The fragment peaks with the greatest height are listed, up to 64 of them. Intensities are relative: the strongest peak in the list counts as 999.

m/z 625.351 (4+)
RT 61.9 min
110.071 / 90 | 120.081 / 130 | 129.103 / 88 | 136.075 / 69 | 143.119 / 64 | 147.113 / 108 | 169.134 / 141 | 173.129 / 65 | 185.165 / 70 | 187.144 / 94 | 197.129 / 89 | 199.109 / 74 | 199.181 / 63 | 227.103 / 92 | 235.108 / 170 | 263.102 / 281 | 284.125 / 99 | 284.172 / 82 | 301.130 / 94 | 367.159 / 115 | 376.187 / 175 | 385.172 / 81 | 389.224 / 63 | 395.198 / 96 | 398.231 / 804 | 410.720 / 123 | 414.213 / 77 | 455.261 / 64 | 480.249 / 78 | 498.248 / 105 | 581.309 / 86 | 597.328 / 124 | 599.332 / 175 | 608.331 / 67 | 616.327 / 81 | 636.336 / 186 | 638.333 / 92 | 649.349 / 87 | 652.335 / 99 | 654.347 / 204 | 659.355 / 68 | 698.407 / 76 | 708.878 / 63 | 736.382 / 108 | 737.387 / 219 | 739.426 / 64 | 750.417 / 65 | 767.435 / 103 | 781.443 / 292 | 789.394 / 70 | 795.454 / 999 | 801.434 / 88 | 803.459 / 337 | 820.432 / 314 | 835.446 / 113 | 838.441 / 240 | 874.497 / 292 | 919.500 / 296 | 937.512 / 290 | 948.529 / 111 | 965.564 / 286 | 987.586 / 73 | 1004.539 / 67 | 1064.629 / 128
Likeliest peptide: TTQLHGVTVPEGTLVGIPVAMLHK
Assignment confidence: 99%
Modifications: none
Calculated monoisotopic mass: 2497.3727 Da
Share of listed intensity explained: 59%
Bond coverage: 11 of 23
Species: Scophthalmus maximus
Precursor neutral mass: 2497.375 Da
Order taken from the database: T1-H5, G6-V7, P10-L14, G16-I17, A20-L22
Peak annotations: {"immonium H": 110.071, "y(1)-H2O": 129.103, "y(1)": 147.113, "internal-VP-CO": 169.134, "internal-VP": 197.129, "internal-PE-CO": 199.109, "internal-PE": 227.103, "internal-PEG": 284.125, "y(2)": 284.172, "internal-PEGT": 385.172, "y(7)^2": 398.231, "b(8)-H2O^2": 410.720, "b(5)": 581.309, "internal-PEGTLV": 597.328, "y(5)": 599.332, "internal-PVAMLH": 649.349, "b(13)-H2O^2": 652.335, "y(6)": 698.407, "b(14)-H2O^2": 708.878, "b(7)": 737.387, "y(15)^2": 781.443, "y(7)": 795.454, "b(8)-H2O": 820.432, "b(8)": 838.441, "b(9)-H2O": 919.500, "b(9)": 937.512, "y(9)-NH3": 948.529, "y(9)": 965.564, "y(10)": 1064.629}
Probable co-eluting peptide: DFLAGGISAAISK [z=2] - b(2) 263.102, b(3) 376.187, y(9) 803.459, y(10) 874.497, y(11) 987.586

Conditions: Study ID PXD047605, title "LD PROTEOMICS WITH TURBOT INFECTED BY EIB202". Sample from Scophthalmus maximus. Sample details: material: liver lipid droplets; time: 48 hours post-injection; treatment: PBS injection (control). The digestion used trypsin. Instrument: Q Exactive HF (fragmentation by HCD).